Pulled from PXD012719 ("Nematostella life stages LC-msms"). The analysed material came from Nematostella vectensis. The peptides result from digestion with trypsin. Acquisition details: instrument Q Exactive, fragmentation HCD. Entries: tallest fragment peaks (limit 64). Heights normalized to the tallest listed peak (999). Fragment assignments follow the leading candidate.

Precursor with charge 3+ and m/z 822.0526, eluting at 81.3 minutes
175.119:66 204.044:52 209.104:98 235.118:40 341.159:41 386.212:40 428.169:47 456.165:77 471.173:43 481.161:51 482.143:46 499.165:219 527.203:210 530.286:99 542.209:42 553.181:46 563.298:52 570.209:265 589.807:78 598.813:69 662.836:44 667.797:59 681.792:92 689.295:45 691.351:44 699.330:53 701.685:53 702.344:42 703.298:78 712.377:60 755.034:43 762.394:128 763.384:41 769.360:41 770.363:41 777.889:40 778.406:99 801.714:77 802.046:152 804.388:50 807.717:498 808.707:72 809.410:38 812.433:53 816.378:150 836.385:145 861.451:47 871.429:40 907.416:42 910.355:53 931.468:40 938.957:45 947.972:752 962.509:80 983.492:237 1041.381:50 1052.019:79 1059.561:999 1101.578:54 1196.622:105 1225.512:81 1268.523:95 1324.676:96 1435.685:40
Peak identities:
ion	m/z
y1	175.119
y5	563.298
y6	691.351
y7	762.394
y8	861.451
y9	962.509
y10	1059.561
y10^2	530.286
y11	1196.622
y11^2	598.813
y13	1324.676
y13^2	662.836
y14^2	712.377
y15^2	777.889
y18^2	947.972
y19^2	983.492
y20^2	1052.019
y20^3	701.685
b1	204.044
b4	499.165
b5	570.209
b8	910.355
b12	1268.523
b13^2	703.298
y11-18^2	589.807
y18-18^2	938.957
b4-18	481.161
a4	471.173
a5	542.209
p-17^3	816.378
int HA	209.104
int HP	235.118
int PGW	341.159
What it could be:
1) (carb)-C(cam)GTHAPGWMVGAHPTVAQGMVTR 85%
Elemental formula: C104H162N34O30S3 | Precursor mass error: +0.1 ppm | Intensity explained: 64% | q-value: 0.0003 | Observed mass: 2463.136 Da